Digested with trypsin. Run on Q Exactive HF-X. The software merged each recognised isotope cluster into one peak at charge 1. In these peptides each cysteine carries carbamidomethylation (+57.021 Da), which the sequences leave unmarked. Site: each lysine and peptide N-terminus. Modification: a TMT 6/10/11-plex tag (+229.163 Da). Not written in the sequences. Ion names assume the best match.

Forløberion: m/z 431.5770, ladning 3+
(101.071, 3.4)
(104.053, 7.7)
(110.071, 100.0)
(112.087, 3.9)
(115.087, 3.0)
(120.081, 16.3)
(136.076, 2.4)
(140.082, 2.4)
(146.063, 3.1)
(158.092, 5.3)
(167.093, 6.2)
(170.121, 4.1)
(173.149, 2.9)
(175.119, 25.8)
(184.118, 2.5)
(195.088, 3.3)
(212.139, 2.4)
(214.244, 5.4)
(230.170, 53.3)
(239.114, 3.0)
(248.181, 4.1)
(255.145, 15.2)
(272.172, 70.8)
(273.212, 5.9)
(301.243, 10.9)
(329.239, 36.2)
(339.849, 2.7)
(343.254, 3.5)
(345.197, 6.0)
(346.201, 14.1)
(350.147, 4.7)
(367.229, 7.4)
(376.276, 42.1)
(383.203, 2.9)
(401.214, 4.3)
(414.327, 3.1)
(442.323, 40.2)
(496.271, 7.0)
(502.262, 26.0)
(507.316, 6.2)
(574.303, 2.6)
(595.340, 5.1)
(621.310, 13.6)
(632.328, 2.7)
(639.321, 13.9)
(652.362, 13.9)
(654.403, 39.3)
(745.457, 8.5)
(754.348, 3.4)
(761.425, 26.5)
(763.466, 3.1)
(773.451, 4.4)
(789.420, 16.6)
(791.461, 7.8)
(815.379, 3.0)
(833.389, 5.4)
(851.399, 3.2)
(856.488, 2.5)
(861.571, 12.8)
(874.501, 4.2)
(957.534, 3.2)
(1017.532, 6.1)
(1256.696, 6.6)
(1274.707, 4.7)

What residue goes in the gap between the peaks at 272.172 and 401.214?
The gap equals 129.042 and corresponds to glutamate (E), which has a residue mass of 129.043.

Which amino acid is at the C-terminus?
Arginine, symbol R.

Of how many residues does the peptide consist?
9 residues in total.

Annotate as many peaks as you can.
* 110.07 = immonium H
* 112.09 = immonium R-NH3
* 158.09 = y(1)-NH3+
* 175.12 = y(1)+
* 230.17 = cleaved tag
* 239.11 = int(HT)
* 255.15 = y(2)-NH3+
* 272.17 = y(2)+
* 301.24 = a(1)+
* 329.24 = b(1)+
* 350.15 = int(PDH)
* 383.20 = y(3)-H2O+
* 401.21 = y(3)+
* 414.33 = a(2)+
* 442.32 = b(2)+
* 502.26 = y(4)+
* 621.31 = y(5)-H2O+
* 639.32 = y(5)+
* 654.40 = b(4)+
* 754.35 = y(6)+
* 763.47 = a(5)+
* 773.45 = b(5)-H2O+
* 791.46 = b(5)+
* 833.39 = y(7)-H2O+
* 851.40 = y(7)+
* 874.50 = b(6)-H2O+

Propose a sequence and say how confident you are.
VLPDHTEPR (99%)

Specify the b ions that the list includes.
b1, b2, b4 and b5.

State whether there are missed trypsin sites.
It has none.

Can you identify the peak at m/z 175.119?
The ion at m/z 175.119 is y(1)+, corresponding to the last residue (R), charge 1+.

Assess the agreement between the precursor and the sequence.
The m/z should be 431.5769 in theory, so the error is +0.3 ppm.